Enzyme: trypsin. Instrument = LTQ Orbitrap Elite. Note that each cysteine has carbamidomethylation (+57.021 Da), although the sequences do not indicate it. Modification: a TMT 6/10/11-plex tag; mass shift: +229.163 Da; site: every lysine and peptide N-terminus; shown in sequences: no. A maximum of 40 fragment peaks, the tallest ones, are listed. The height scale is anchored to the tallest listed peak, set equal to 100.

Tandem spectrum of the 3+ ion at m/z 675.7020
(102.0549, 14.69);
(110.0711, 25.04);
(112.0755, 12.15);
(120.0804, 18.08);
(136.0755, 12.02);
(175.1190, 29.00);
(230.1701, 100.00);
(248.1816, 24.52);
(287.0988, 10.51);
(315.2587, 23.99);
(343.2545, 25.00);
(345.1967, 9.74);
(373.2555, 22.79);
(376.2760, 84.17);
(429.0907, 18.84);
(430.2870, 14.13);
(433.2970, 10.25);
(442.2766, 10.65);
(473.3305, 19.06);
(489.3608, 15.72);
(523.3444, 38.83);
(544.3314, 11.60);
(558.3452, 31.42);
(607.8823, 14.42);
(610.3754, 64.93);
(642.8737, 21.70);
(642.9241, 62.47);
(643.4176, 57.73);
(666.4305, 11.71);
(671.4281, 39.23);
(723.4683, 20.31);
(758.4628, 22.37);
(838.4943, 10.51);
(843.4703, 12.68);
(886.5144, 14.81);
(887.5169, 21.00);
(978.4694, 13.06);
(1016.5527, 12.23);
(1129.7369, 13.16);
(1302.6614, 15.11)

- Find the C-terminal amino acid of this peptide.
  It is lysine (K).

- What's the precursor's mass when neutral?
  2024.084 Da, the result of (m/z minus 1.00728) times 3.

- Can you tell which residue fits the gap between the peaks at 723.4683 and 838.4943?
  The step is 115.0260; aspartate (D) has residue mass 115.0269 and matches it.

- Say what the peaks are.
  102.05 = imm E; 120.08 = imm F; 230.17 = intact tag; 287.10 = int. NGD; 315.26 = a1; 343.25 = b1; 376.28 = y1; 430.29 = b2; 523.34 = y2; 558.35 = b3; 610.38 = y3; 671.43 = b4; 723.47 = y4; 758.46 = b5; 838.49 = y5; 887.52 = b6; 1016.55 = b7; 1302.66 = b10

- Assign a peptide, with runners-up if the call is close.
  ISQLSEENGDLSFK
Assignment confidence: firm
Runners-up: none in contention

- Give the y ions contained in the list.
  y1, y2, y3, y4 and y5.